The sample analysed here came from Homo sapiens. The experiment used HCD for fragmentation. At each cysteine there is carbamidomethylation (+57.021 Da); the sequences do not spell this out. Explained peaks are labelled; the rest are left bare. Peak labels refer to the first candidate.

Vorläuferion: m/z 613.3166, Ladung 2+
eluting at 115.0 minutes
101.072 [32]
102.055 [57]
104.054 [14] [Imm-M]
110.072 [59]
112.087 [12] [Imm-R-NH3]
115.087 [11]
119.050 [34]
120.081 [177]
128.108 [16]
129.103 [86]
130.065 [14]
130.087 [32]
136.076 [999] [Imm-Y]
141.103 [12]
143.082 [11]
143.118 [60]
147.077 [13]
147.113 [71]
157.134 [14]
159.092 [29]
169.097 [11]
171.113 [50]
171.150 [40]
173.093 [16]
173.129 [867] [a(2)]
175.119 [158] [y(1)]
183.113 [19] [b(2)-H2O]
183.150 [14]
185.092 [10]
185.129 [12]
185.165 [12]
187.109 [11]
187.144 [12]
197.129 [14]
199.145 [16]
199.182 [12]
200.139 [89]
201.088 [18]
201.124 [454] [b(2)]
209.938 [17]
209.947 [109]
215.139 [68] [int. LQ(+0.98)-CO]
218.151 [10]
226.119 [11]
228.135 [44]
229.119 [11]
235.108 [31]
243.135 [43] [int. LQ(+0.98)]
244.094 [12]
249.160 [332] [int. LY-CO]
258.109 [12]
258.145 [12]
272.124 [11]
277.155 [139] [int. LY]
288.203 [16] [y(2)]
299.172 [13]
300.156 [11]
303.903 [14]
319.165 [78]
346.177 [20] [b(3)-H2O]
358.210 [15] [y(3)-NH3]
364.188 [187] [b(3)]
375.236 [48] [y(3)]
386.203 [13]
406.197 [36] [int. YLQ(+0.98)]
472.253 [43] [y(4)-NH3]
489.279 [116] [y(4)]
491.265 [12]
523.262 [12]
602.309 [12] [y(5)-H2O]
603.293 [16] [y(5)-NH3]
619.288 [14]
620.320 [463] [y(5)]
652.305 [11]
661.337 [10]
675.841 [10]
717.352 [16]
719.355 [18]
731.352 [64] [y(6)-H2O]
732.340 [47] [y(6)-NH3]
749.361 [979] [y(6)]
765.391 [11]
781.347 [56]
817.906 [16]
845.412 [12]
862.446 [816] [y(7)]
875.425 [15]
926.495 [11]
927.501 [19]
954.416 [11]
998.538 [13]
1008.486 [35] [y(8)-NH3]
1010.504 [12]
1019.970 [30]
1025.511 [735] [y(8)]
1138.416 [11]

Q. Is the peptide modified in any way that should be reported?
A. Yes, record deamidation on Q5.

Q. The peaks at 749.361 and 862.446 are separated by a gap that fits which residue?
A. The difference is 113.085, which corresponds to leucine or isoleucine (L/I), residue mass 113.084.

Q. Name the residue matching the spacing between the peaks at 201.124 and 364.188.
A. The gap amounts to 163.064; the matching residue is tyrosine (Y) at residue mass 163.063.

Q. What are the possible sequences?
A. SLYLQ(+0.98)MNSLR (prob. 0.99)

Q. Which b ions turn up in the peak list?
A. b2 and b3.

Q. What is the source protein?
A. Immunoglobulin heavy variable 3-43D (IGHV3-43D, P0DP04), residues 97 to 106; number of other genes with the same peptide: 8.

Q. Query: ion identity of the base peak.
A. m/z 136.076: Imm-Y, the immonium ion of tyrosine.

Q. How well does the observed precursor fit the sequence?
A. Calculated m/z: 613.3159; error: +1.1 ppm.